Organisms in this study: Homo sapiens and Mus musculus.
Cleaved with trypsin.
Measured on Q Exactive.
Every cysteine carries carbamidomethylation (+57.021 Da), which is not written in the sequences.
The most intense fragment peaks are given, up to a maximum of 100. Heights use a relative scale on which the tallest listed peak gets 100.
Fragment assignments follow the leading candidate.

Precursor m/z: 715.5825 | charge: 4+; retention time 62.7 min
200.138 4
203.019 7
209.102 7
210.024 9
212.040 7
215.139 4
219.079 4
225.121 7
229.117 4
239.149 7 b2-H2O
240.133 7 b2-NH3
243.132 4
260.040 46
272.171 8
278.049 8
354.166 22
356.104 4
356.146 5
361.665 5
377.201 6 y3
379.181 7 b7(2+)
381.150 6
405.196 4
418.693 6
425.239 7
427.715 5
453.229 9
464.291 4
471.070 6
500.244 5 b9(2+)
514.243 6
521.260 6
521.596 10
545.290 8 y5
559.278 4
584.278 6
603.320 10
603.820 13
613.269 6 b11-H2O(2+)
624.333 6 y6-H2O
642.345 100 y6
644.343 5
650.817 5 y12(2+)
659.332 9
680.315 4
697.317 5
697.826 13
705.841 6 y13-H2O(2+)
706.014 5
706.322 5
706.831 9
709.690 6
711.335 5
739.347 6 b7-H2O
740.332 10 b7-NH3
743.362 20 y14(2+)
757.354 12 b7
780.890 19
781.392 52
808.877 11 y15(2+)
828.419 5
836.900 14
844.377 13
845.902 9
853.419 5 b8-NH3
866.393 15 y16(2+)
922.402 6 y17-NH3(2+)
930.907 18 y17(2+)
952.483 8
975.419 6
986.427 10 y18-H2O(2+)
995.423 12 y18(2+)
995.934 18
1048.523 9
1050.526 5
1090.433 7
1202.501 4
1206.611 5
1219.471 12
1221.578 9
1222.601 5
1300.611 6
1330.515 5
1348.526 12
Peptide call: QKNSGQNLEEDMGQSEQKADPPATEK (prob. 0.90)
Elemental formula: C115H187N35O48S; Mass error: +0.7 ppm; Explained intensity: 34%; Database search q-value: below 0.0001; From protein: GrpE protein homolog 1, mitochondrial (GRPEL1, Q9HAV7); Protein's organism: Homo sapiens